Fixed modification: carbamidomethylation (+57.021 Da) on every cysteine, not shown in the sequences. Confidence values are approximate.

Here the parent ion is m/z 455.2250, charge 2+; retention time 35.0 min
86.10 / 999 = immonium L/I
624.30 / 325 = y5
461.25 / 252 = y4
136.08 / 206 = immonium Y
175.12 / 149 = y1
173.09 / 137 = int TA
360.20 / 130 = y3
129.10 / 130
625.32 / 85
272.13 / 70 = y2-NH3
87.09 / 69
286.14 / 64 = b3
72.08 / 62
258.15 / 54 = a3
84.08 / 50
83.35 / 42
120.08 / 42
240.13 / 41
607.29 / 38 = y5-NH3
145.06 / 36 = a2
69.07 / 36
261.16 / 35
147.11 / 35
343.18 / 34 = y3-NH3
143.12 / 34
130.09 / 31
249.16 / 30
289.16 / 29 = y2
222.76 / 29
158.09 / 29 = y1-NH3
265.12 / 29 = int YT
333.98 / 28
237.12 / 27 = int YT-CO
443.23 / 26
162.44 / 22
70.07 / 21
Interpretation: DGIYTANR - near certain
Error: +0.3 ppm; Share of listed intensity explained: 75%; Cleavages seen: 5 of 7; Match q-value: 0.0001; Protein's organism: Streptococcus pneumoniae; Measured neutral mass: 908.435 Da

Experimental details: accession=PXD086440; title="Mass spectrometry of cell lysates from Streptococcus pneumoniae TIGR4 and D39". The study's record names Streptococcus pneumoniae TIGR4 and Streptococcus pneumoniae D39. Experimental condition: strain: TIGR4; genotype: wild type; material: cell lysate; extract: size-exclusion fractions 4-5, >10 kDa, SDS-PAGE band. The sample was digested using trypsin. Measurements were performed with Q Exactive HF as the instrument.